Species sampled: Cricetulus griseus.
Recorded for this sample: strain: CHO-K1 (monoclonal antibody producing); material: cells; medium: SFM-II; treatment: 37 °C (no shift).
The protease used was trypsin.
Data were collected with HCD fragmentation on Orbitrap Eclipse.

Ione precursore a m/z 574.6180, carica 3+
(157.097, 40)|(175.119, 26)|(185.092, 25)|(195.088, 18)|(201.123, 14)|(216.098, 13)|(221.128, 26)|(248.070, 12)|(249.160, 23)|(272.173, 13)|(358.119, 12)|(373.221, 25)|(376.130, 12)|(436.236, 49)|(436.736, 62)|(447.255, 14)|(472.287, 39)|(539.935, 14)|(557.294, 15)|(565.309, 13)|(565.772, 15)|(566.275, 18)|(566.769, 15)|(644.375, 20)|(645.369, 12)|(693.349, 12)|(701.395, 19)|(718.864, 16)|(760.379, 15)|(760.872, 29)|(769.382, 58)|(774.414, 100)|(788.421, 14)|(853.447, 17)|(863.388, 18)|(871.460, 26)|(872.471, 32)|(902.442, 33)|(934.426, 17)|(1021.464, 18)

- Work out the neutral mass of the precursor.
  That works out to 1720.832 Da: (m/z − 1.00728) × 3.

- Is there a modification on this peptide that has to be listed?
  None.

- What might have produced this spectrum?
  SPTYREEASQTVTPR
Estimated confidence: almost certain

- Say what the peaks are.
  157.097 -> a2; 175.119 -> y1; 185.092 -> b2; 272.173 -> y2; 373.221 -> y3; 472.287 -> y4; 701.395 -> y6; 718.864 -> y12++; 760.379 -> y13-H2O++; 760.872 -> y13-NH3++; 769.382 -> y13++; 788.421 -> y7; 863.388 -> b7; 934.426 -> b8; 1021.464 -> b9

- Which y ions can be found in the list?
  y1, y2, y3, y4, y6, y7, y12 and y13.

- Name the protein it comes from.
  Protein PML (A0A8C2LMX5), residues 455 to 469; it is shared, with other genes numbering 2.

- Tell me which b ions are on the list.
  b2, b7, b8 and b9.

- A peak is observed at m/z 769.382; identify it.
  m/z 769.382: y13++, the last 13 residues (TYREEASQTVTPR), charge 2+.